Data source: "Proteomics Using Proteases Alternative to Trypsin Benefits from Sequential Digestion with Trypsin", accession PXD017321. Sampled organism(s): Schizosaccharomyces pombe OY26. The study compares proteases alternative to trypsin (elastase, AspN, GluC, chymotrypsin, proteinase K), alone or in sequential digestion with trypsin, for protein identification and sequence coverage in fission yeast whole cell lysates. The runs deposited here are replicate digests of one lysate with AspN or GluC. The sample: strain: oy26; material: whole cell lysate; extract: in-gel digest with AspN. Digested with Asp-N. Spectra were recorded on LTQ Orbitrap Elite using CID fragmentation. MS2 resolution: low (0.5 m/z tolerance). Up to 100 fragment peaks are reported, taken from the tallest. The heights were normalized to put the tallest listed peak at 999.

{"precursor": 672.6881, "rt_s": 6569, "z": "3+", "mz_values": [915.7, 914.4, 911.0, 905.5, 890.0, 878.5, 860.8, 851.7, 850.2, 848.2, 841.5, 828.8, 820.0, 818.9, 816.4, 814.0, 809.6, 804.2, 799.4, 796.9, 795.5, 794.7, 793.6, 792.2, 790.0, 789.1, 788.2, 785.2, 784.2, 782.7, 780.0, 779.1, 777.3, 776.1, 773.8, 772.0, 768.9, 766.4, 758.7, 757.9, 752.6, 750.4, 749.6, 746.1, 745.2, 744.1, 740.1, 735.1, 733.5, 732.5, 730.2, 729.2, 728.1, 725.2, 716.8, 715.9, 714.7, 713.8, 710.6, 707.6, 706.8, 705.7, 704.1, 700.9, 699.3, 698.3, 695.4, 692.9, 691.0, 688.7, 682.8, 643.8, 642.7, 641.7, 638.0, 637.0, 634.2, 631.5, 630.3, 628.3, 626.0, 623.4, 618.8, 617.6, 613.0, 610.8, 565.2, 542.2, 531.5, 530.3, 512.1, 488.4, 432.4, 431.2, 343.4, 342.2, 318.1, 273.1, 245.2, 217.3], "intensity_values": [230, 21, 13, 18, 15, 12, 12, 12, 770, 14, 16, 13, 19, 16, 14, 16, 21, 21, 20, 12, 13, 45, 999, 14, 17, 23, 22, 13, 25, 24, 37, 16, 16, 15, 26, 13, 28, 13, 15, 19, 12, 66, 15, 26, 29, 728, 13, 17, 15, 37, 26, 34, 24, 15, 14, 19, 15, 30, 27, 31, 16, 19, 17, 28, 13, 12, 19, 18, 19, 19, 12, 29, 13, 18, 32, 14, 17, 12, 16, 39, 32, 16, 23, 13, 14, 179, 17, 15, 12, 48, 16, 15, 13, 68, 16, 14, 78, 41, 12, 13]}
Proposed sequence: DAMIVPGSGLVKKMAEAEGL, 99%
Molecular formula: C87H150N22O28S2
Precursor error: -0.3 ppm
Intensity explained: 62%
Protein match: 3-isopropylmalate dehydratase (leu2, O14289)
Position in protein: 385-404
Protein's organism: Schizosaccharomyces pombe
Residues whose order the peaks leave open: D1-A2, M3-I4, P6-L20
Interpreted peaks: y16++ at 793.6, y17++ or b17++ at 850.2, y15++ at 744.1, y18++ at 915.7, y18+++ at 610.8, b4+ at 431.2, b5+ at 530.3, b4+ isotope at 432.4